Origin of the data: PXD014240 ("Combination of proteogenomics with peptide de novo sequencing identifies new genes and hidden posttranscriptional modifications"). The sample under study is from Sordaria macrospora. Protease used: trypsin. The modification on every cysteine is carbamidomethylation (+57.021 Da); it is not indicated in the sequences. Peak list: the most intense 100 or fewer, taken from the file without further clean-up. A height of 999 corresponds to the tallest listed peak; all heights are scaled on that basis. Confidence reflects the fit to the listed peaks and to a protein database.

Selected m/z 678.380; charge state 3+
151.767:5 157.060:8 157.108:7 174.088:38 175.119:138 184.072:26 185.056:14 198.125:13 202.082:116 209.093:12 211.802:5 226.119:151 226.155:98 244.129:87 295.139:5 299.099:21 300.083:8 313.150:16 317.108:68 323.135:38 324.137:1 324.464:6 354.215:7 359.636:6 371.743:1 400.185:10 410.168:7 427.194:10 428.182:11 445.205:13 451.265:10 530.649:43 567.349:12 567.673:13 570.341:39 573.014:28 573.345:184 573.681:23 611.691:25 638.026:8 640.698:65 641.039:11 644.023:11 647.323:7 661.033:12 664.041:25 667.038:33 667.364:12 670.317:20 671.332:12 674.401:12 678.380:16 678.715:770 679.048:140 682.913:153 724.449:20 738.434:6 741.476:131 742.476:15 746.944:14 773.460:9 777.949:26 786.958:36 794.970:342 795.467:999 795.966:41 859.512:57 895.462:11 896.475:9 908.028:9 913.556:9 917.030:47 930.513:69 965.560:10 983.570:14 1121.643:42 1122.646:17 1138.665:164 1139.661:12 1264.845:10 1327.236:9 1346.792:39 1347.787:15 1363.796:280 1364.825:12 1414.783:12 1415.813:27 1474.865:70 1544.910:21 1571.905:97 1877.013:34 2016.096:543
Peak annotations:
794.970  y14++
1138.665  y10
175.119  y1
741.476  y6
202.082  b2
1571.905  y14-NH3
1474.865  y13-NH3
317.108  b3
1121.643  y10-NH3
1346.792  y12-NH3
174.088  a2
573.014  y15+++
184.072  b2-H2O
299.099  b3-H2O
724.449  y6-NH3
670.317  b6
1122.646  y10-NH3 iso1
678.380  precursor+++
742.476  y6 iso1
1347.787  y12-NH3 iso1
185.056  b2-NH3
445.205  b4
1139.661  y10 iso1
895.462  b8
428.182  b4-NH3
427.194  b4-H2O
451.265  internal KPQP
913.556  y8
908.028  y16-NH3++
300.083  b3-NH3
157.108  y1-H2O
354.215  internal KPQ
Proposed peptides:
* NSDKPQPKPQATPVTLRR - very likely, 90%
Chemical formula: C87H149N29O27
Calculated mass: 2032.1178 Da
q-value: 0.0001
Protein: NmrA-like domain-containing protein (SMACR_06926, A0A8S8ZX20)
Position in protein: 283-300
Organism: Sordaria macrospora
Order not fixed by the main ion series: N1-S2, P5-Q6, P7-K8, P9-Q10, A11-T12, P13-R17